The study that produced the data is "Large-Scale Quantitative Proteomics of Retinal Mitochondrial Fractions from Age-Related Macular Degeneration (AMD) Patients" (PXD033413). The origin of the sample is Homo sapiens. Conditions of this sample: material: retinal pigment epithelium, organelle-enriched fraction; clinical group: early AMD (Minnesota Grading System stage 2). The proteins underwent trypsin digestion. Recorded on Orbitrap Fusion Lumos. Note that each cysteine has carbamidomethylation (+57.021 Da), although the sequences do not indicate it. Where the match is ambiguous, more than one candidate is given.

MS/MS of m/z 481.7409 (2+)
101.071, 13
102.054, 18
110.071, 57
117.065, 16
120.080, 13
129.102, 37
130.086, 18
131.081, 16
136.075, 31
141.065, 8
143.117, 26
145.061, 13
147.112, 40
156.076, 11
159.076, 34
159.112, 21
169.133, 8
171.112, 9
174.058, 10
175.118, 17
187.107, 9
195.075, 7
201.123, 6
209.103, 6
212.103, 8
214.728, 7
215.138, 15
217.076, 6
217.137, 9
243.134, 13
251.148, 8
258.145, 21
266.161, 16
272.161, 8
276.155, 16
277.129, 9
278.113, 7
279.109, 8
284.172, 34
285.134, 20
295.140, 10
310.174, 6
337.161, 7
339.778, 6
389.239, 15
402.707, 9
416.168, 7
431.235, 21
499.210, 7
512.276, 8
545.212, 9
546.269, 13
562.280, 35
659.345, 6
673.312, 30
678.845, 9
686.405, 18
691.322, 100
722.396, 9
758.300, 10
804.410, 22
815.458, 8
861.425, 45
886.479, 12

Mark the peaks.
- E immonium, 102.054
- H immonium, 110.071
- F immonium, 120.080
- y1-H2O, 129.102
- y1-NH3, 130.086
- a2, 131.081
- b2-H2O, 141.065
- y1, 147.112
- b2, 159.076
- b3, 272.161
- y5-H2O^2, 337.161
- y6^2, 402.707
- y5-H2O, 673.312
- y5, 691.322
- y6, 804.410
- y7, 861.425

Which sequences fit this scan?
#1 TGLFEHMK - 0.85
#2 TGLFEMHK - 0.05
These differ by one swap of neighbours.

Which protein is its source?
Isoform 2 of Trafficking protein particle complex subunit 14 (TRAPPC14, Q8WVR3-2), residues 83 to 90.

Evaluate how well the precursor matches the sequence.
Theory gives m/z 481.7418; the error is then -2.0 ppm.

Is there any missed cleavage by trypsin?
Count: 0.

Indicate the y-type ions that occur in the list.
y1, y5, y6 and y7.